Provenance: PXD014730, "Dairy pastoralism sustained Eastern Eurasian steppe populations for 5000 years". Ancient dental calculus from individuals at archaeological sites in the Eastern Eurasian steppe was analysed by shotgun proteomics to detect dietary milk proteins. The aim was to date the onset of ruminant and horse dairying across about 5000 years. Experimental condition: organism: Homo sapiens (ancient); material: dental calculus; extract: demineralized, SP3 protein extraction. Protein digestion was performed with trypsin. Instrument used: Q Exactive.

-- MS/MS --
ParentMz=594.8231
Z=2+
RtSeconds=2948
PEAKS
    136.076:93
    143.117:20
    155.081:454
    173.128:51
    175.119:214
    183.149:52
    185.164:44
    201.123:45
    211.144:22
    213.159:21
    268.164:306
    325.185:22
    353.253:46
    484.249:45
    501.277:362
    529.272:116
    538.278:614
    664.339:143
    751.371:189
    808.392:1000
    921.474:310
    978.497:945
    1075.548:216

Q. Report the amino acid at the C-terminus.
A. R, that is, arginine.

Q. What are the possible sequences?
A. IPGLGSYPQTR, 0.99

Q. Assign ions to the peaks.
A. immonium Y at 136.076 | int. PG at 155.081 | y1 at 175.119 | a2 at 183.149 | b2 at 211.144 | b3 at 268.164 | int. PGLG at 325.185 | y4-NH3 at 484.249 | y4 at 501.277 | y10-H2O²⁺ at 529.272 | y10²⁺ at 538.278 | y5 at 664.339 | y6 at 751.371 | y7 at 808.392 | y8 at 921.474 | y9 at 978.497 | y10 at 1075.548

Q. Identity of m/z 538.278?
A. Assignment for m/z 538.278: y10²⁺, i.e. the last 10 residues (PGLGSYPQTR), charge 2+.